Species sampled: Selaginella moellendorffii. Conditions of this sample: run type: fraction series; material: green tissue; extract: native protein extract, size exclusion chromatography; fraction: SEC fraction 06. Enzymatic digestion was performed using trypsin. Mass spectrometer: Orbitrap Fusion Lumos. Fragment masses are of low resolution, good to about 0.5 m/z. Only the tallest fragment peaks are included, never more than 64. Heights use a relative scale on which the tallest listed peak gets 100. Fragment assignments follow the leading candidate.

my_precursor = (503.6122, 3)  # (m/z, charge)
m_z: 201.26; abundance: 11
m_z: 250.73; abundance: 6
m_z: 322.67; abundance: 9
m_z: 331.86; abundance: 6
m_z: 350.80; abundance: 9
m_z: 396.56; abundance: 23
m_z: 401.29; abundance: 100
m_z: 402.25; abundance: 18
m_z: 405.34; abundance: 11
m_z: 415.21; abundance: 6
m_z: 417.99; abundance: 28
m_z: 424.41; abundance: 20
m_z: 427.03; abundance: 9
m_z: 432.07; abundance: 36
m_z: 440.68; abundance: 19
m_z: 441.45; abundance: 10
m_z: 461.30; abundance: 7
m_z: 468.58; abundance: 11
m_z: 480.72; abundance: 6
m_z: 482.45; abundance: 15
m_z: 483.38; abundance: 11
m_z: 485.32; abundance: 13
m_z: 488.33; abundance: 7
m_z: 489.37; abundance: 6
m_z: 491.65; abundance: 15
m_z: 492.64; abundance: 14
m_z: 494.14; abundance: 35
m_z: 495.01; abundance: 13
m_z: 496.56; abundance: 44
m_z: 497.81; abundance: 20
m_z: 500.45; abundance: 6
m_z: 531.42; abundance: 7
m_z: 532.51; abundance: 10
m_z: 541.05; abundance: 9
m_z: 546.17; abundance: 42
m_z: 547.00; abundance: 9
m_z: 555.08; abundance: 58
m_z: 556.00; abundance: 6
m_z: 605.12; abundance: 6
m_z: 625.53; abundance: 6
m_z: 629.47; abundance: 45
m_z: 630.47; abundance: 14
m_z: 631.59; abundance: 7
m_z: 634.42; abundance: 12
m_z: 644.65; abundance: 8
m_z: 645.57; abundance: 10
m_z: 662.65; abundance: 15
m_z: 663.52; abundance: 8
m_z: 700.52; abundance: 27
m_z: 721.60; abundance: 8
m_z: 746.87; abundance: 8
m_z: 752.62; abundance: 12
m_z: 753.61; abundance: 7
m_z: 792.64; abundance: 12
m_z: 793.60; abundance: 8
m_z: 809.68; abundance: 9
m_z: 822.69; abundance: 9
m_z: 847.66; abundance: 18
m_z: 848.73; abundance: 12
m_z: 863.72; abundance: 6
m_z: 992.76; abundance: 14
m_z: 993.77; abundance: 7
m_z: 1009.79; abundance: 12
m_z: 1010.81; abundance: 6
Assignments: y3++ (201.26) | y4++ (250.73) | b6++ (331.86) | y6++ (350.80) | b7-H2O++ (396.56) | y3 (401.29) | y3 isotope (402.25) | b7++ (405.34) | y7++ (424.41) | b8-H2O++ (432.07) | y4-H2O (482.45) | b9-H2O++ (496.56) | precursor-H2O+++ (497.81) | y4 (500.45) | b5-H2O (531.42) | b5-NH3 (532.51) | b10-H2O++ (546.17) | b10++ (555.08) | y11-H2O++ (625.53) | y5 (629.47) | y5 isotope (630.47) | y11++ (634.42) | b6-H2O (644.65) | b6 (662.65) | b6 isotope (663.52) | y6 (700.52) | b7 (809.68) | y7 (847.66) | y7 isotope (848.73) | b8-NH3 (863.72) | b9 (1009.79) | b9 isotope (1010.81)
ID: QLVHALFAEVPER, almost certain, 99%
Molecular formula: C69H109N19O19; Theoretical neutral mass: 1507.8147 Da; Error: +0.0 ppm; Matched intensity: 65%; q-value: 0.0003; Observed mass: 1507.815 Da; Stretches of unproven order: Q1-L2, V3-L6, P11-R13